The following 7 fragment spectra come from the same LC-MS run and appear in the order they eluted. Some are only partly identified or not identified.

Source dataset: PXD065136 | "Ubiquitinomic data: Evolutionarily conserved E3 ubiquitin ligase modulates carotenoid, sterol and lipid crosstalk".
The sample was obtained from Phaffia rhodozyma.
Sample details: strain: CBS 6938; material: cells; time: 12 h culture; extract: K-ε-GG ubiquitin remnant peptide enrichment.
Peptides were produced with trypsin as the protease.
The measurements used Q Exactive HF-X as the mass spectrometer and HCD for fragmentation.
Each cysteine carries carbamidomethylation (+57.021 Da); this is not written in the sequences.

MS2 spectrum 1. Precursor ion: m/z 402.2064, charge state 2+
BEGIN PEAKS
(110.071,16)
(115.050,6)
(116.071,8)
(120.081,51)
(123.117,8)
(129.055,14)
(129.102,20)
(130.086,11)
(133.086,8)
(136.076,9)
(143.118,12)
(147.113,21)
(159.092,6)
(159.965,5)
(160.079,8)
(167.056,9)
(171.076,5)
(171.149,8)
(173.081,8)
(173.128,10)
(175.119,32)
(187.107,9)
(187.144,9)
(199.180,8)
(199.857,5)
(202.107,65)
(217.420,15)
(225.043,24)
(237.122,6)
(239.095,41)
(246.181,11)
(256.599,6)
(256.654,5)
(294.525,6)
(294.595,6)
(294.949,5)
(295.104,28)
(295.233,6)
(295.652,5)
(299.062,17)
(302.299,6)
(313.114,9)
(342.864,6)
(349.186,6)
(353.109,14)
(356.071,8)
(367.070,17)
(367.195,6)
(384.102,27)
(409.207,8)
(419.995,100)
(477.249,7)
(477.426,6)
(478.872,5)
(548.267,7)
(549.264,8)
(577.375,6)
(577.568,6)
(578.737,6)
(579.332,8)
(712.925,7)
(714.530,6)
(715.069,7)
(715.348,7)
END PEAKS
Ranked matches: not identified

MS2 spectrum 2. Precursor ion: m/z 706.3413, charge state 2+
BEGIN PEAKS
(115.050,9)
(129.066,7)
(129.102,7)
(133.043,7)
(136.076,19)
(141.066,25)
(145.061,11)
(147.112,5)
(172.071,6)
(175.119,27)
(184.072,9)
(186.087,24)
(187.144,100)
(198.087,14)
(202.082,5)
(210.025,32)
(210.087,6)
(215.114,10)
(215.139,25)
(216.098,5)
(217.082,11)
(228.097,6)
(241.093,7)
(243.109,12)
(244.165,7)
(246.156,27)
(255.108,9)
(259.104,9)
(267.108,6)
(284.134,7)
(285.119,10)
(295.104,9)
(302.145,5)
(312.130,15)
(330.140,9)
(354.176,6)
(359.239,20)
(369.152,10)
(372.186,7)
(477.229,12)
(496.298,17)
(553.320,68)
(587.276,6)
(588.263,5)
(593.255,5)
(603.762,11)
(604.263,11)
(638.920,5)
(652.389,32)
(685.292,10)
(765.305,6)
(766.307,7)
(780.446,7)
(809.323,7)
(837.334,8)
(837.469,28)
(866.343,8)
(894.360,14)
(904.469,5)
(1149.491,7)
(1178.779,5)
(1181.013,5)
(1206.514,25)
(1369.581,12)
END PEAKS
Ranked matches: not identified

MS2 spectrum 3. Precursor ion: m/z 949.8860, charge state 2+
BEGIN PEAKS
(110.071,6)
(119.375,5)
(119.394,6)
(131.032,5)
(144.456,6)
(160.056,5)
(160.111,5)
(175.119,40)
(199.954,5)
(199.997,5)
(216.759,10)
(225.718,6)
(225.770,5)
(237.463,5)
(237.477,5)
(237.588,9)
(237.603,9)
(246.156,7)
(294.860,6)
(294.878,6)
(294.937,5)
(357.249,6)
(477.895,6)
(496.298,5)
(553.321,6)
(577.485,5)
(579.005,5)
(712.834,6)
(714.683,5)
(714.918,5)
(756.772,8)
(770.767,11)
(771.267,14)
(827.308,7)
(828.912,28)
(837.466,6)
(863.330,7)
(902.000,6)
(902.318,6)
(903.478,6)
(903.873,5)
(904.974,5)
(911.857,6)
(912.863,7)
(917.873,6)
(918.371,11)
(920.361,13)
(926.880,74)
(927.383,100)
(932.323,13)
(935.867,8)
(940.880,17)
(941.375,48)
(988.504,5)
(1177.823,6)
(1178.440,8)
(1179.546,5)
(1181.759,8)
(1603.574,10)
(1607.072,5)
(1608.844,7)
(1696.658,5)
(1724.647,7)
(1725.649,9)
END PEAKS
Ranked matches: no confident match

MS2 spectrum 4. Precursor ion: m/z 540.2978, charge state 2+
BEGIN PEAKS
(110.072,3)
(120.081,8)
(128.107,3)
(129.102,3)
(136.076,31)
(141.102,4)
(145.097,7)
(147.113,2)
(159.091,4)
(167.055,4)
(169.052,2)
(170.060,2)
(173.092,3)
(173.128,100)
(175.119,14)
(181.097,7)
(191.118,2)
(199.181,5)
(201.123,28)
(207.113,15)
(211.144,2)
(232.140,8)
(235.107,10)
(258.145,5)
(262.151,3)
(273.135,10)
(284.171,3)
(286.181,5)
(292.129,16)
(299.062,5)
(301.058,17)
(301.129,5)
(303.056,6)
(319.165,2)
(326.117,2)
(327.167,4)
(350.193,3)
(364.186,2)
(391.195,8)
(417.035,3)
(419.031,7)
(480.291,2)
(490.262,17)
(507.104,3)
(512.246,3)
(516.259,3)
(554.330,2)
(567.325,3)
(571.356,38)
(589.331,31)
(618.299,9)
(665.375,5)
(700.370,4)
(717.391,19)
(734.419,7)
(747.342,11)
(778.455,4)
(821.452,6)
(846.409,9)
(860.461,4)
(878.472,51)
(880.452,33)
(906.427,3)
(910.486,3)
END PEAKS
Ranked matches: no confident match

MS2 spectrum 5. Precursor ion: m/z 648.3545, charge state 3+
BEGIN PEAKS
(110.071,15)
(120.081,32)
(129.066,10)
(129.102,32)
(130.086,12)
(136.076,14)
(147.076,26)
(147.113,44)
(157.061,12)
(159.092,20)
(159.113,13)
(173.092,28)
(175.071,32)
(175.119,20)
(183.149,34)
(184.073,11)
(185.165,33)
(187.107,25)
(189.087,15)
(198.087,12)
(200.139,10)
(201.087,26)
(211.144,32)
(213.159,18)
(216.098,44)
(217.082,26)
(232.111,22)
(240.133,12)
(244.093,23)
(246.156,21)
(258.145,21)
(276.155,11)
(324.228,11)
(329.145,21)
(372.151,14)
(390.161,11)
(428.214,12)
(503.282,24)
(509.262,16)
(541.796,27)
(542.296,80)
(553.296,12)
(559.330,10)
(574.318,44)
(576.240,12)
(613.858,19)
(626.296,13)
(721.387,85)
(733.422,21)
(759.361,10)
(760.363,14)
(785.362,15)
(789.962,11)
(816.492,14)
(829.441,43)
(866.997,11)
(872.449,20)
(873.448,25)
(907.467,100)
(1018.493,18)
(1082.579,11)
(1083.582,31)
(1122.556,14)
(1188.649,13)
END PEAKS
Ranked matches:
1) AEQVVLDGSDLSK[GG]VIQK (prob. 75%)
Peak annotations:
BEGIN PEAKS
(110.071,15) "n/a"
(120.081,32) "n/a"
(129.066,10) "n/a"
(129.102,32) "y1-18"
(130.086,12) "y1-17"
(136.076,14) "n/a"
(147.076,26) "n/a"
(147.113,44) "y1"
(157.061,12) "n/a"
(159.092,20) "n/a"
(159.113,13) "n/a"
(173.092,28) "a2"
(175.071,32) "n/a"
(175.119,20) "n/a"
(183.149,34) "n/a"
(184.073,11) "n/a"
(185.165,33) "n/a"
(187.107,25) "n/a"
(189.087,15) "n/a"
(198.087,12) "n/a"
(200.139,10) "n/a"
(201.087,26) "b2"
(211.144,32) "n/a"
(213.159,18) "n/a"
(216.098,44) "n/a"
(217.082,26) "n/a"
(232.111,22) "n/a"
(240.133,12) "n/a"
(244.093,23) "n/a"
(246.156,21) "n/a"
(258.145,21) "y2-17"
(276.155,11) "n/a"
(324.228,11) "n/a"
(329.145,21) "b3"
(372.151,14) "n/a"
(390.161,11) "n/a"
(428.214,12) "b4"
(503.282,24) "n/a"
(509.262,16) "n/a"
(541.796,27) "n/a"
(542.296,80) "n/a"
(553.296,12) "n/a"
(559.330,10) "n/a"
(574.318,44) "n/a"
(576.240,12) "n/a"
(613.858,19) "n/a"
(626.296,13) "n/a"
(721.387,85) "n/a"
(733.422,21) "n/a"
(759.361,10) "n/a"
(760.363,14) "n/a"
(785.362,15) "n/a"
(789.962,11) "n/a"
(816.492,14) "y6"
(829.441,43) "n/a"
(866.997,11) "n/a"
(872.449,20) "n/a"
(873.448,25) "n/a"
(907.467,100) "n/a"
(1018.493,18) "n/a"
(1082.579,11) "n/a"
(1083.582,31) "n/a"
(1122.556,14) "n/a"
(1188.649,13) "y10"
END PEAKS

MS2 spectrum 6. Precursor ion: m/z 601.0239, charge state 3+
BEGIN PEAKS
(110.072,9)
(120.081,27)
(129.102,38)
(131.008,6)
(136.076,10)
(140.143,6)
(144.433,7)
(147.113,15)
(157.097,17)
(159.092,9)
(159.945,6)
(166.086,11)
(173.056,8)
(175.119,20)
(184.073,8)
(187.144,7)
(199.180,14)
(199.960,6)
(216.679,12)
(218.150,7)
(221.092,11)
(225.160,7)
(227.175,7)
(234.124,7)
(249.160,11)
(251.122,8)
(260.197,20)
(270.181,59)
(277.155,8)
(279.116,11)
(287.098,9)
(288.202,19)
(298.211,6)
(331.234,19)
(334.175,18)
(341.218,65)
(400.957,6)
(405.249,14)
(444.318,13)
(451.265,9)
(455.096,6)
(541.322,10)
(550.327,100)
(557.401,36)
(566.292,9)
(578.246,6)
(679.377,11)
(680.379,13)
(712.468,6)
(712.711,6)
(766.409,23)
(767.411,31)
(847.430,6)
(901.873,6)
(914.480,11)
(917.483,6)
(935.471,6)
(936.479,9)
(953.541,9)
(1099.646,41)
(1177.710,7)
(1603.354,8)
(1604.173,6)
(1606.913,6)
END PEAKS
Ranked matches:
1) GVILYGVPGTGK[GG]TLLAK (prob. 90%)
Molecular formula: C83H141N21O23 | Monoisotopic mass: 1800.0509 Da | Matched intensity: 38%
Peak annotations:
BEGIN PEAKS
(110.072,9) "n/a"
(120.081,27) "n/a"
(129.102,38) "a2"
(131.008,6) "n/a"
(136.076,10) "imm Y"
(140.143,6) "n/a"
(144.433,7) "n/a"
(147.113,15) "y1"
(157.097,17) "b2"
(159.092,9) "n/a"
(159.945,6) "n/a"
(166.086,11) "n/a"
(173.056,8) "n/a"
(175.119,20) "n/a"
(184.073,8) "n/a"
(187.144,7) "n/a"
(199.180,14) "n/a"
(199.960,6) "n/a"
(216.679,12) "n/a"
(218.150,7) "y2"
(221.092,11) "n/a"
(225.160,7) "n/a"
(227.175,7) "n/a"
(234.124,7) "n/a"
(249.160,11) "n/a"
(251.122,8) "n/a"
(260.197,20) "n/a"
(270.181,59) "b3"
(277.155,8) "n/a"
(279.116,11) "n/a"
(287.098,9) "n/a"
(288.202,19) "n/a"
(298.211,6) "internal LLA"
(331.234,19) "y3"
(334.175,18) "internal LYG"
(341.218,65) "n/a"
(400.957,6) "n/a"
(405.249,14) "n/a"
(444.318,13) "y4"
(451.265,9) "n/a"
(455.096,6) "n/a"
(541.322,10) "y10-18^2"
(550.327,100) "y10^2"
(557.401,36) "n/a"
(566.292,9) "n/a"
(578.246,6) "n/a"
(679.377,11) "b13^2"
(680.379,13) "n/a"
(712.468,6) "n/a"
(712.711,6) "n/a"
(766.409,23) "n/a"
(767.411,31) "n/a"
(847.430,6) "n/a"
(901.873,6) "n/a"
(914.480,11) "n/a"
(917.483,6) "n/a"
(935.471,6) "n/a"
(936.479,9) "n/a"
(953.541,9) "n/a"
(1099.646,41) "y10"
(1177.710,7) "n/a"
(1603.354,8) "n/a"
(1604.173,6) "n/a"
(1606.913,6) "n/a"
END PEAKS
Apparently also in the isolation window: GDNFSLDYLR (2+), giving 173.056 b2, 175.119 y1, 287.098 b3, 288.202 y2, 451.265 y3, 566.292 y4, 766.409 y6

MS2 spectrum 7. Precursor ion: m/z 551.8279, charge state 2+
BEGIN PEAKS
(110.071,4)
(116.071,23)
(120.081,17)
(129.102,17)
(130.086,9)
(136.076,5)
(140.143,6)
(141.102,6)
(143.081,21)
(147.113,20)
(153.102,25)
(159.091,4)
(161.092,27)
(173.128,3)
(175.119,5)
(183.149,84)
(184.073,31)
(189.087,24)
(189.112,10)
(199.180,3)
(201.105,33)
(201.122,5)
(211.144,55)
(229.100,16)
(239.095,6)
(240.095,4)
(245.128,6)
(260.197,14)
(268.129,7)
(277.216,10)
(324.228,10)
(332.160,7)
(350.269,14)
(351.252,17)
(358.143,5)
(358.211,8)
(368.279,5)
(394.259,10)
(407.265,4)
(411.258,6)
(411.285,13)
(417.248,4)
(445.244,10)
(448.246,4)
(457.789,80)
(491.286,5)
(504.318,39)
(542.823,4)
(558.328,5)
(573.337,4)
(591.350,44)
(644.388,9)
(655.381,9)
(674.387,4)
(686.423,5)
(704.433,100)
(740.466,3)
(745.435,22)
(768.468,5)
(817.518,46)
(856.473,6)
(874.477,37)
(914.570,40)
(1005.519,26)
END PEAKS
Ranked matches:
1) STPLLSPFLK (prob. 99%)
Molecular formula: C53H87N11O14 | Monoisotopic mass: 1101.6434 Da | Matched intensity: 63%
Peak annotations:
BEGIN PEAKS
(110.071,4) "n/a"
(116.071,23) "n/a"
(120.081,17) "imm F"
(129.102,17) "y1-18"
(130.086,9) "y1-17"
(136.076,5) "n/a"
(140.143,6) "n/a"
(141.102,6) "n/a"
(143.081,21) "n/a"
(147.113,20) "y1"
(153.102,25) "n/a"
(159.091,4) "n/a"
(161.092,27) "a2"
(173.128,3) "internal LS-28"
(175.119,5) "n/a"
(183.149,84) "internal PL-28"
(184.073,31) "n/a"
(189.087,24) "b2"
(189.112,10) "n/a"
(199.180,3) "n/a"
(201.105,33) "n/a"
(201.122,5) "internal LS"
(211.144,55) "internal PL"
(229.100,16) "n/a"
(239.095,6) "n/a"
(240.095,4) "n/a"
(245.128,6) "internal PF"
(260.197,14) "y2"
(268.129,7) "b3-18"
(277.216,10) "n/a"
(324.228,10) "internal PLL"
(332.160,7) "internal SPF"
(350.269,14) "n/a"
(351.252,17) "n/a"
(358.143,5) "n/a"
(358.211,8) "internal PFL"
(368.279,5) "n/a"
(394.259,10) "n/a"
(407.265,4) "y3"
(411.258,6) "internal PLLS"
(411.285,13) "n/a"
(417.248,4) "n/a"
(445.244,10) "internal LSPF"
(448.246,4) "n/a"
(457.789,80) "y8^2"
(491.286,5) "n/a"
(504.318,39) "y4"
(542.823,4) "precursor-18^2"
(558.328,5) "n/a"
(573.337,4) "y5-18"
(591.350,44) "y5"
(644.388,9) "n/a"
(655.381,9) "internal PLLSPF"
(674.387,4) "n/a"
(686.423,5) "y6-18"
(704.433,100) "y6"
(740.466,3) "n/a"
(745.435,22) "n/a"
(768.468,5) "n/a"
(817.518,46) "y7"
(856.473,6) "n/a"
(874.477,37) "n/a"
(914.570,40) "y8"
(1005.519,26) "n/a"
END PEAKS